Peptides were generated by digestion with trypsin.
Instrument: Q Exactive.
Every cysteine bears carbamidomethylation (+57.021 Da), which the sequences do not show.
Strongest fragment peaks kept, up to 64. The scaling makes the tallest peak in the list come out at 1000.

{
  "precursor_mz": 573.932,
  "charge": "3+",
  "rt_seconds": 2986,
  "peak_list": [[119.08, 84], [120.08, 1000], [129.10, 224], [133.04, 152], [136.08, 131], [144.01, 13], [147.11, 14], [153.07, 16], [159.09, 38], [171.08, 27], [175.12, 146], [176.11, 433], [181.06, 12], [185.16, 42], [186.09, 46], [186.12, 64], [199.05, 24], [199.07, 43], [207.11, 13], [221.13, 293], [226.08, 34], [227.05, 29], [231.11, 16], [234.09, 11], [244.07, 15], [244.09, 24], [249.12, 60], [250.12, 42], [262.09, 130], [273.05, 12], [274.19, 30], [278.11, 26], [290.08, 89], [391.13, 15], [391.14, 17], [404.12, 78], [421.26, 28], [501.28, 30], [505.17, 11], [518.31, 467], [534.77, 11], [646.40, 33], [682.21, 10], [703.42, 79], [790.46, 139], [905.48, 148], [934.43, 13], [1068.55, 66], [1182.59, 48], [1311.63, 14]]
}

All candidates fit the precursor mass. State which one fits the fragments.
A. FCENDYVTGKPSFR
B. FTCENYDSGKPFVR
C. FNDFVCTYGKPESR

Choose B, FTCENYDSGKPFVR.

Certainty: high, 99%
Peak labels: 120.08 immonium F | 518.31 y4 | 221.13 a2 | 133.04 immonium C(cam) | 905.48 y8 | 175.12 y1 | 790.46 y7 | 136.08 immonium Y | 262.09 int TC | 290.08 int CE | 703.42 y6 | 404.12 int CEN | 1068.55 y9 | 186.12 int GK | 249.12 b2 | 1182.59 y10 | 250.12 int NY-CO | 226.08 int EN-H2O | 646.40 y5 | 501.28 y4-NH3 | 274.19 y2 | 421.26 y3 | 278.11 int NY | 244.09 int EN | 391.14 b3-H2O | 231.11 b2-H2O | 244.07 int TC-H2O | 391.13 int TCE | 1311.63 y11 | 534.77 y9²⁺ | 505.17 int TCEN | 234.09 int TC-CO